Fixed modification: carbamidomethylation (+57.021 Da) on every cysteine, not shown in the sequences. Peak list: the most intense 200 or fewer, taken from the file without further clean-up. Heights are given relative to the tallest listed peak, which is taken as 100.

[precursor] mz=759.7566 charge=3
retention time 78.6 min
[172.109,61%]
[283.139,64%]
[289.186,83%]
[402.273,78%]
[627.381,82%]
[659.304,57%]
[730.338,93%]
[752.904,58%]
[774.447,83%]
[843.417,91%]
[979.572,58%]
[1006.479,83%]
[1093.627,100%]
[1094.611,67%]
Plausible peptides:
- KINTAVFPGQQGGPLMHVIAAK, 90%
PTMs: none
Molecular formula: C103H169N29O27S
Cleavages seen: 6 of 21
Observed mass: 2276.248 Da
Order not shown by the fragments: K1-V6, P8-Q11, P14-V18, A20-K22
Marked peaks:
mz,ion
289.186,y3
402.273,y4
979.572,y9
1093.627,y11
627.381,b6
774.447,b7
283.139,internal-PGQ

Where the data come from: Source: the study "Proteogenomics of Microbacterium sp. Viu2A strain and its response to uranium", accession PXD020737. Species: Microbacterium sp. Recorded for this sample: strain: Viu2A. Protein cleavage by trypsin. Measurements were performed with Q Exactive HF as the instrument.